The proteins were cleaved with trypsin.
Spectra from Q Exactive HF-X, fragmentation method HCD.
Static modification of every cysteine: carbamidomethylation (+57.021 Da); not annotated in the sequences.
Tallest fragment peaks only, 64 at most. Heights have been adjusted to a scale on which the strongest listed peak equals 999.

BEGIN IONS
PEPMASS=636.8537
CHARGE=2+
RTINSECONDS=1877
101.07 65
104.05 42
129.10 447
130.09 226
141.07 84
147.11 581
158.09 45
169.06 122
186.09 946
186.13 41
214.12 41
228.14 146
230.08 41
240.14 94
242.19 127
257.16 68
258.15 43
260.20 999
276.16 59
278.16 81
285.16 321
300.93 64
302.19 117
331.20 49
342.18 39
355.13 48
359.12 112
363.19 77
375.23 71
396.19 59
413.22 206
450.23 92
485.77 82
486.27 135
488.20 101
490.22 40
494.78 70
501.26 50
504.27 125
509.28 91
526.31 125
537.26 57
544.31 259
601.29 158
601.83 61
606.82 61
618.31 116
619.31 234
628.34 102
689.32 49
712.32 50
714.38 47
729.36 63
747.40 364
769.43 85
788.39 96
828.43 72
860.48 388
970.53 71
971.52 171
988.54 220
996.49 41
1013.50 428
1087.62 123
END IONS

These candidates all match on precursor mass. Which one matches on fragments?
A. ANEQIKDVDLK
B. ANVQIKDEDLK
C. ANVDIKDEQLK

(B)

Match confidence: confident, 99%
Peak labels:
101.07,immonium Q
129.10,y1-18
130.09,y1-17
147.11,y1
158.09,a2
169.06,b2-17
186.09,b2
186.13,int(NV-28)
214.12,int(NV)
228.14,int(VQ)
242.19,y2-18
257.16,a3
260.20,y2
285.16,b3
342.18,int(NVQ)
375.23,y3
396.19,b4-17
413.22,b4
485.77,y8-18^2+
486.27,y4-18
488.20,int(KDED)
494.78,y8^2+
504.27,y4
509.28,b5-17
526.31,b5
544.31,y9^2+
601.29,y5-18
619.31,y5
628.34,prec-17^2+
747.40,y6
769.43,b7
860.48,y7
970.53,y8-18
971.52,y8-17
988.54,y8
1013.50,b9
1087.62,y9